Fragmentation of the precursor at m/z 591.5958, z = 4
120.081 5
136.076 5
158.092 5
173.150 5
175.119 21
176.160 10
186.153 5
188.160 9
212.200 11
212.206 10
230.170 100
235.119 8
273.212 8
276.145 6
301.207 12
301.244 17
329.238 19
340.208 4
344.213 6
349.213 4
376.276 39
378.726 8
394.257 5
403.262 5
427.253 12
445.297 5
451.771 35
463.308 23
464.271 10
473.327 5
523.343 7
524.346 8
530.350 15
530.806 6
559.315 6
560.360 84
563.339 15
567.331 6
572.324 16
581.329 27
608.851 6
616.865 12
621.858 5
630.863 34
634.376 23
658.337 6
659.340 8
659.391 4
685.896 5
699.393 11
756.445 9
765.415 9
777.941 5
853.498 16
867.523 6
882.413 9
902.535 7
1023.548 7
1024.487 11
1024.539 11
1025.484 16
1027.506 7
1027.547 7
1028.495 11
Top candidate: [TMT6plex]-EK[TMT6plex]AN[Deamidated]GTTVHVGIHPSK[TMT6plex] (confident)
Formula: C96[13C]12H178N25[15N]3O30; Calculated mass: 2362.3577 Da; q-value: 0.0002; Order taken from the database: E1-A3, G5-T6, G11-I12
Peak annotations:
intact tag: 230.170
y3: 560.360
y1: 376.276
b4^2+: 451.771
b8^2+: 630.863
b7^2+: 581.329
y2: 463.308
b7-H2O^2+: 572.324
b9^2+: 699.393
b4: 902.535
y6: 867.523
b6^2+: 530.806
b8-H2O^2+: 621.858
b3^2+: 394.257
y2-H2O: 445.297
y4-H2O^2+: 340.208
y4^2+: 349.213

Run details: Taxonomy: Mus musculus. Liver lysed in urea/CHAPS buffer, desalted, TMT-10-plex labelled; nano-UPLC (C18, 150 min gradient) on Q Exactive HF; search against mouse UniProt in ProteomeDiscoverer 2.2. Sample details: material: liver. Protein cleavage by trypsin. The mass spectrometer used for acquisition was Q Exactive HF.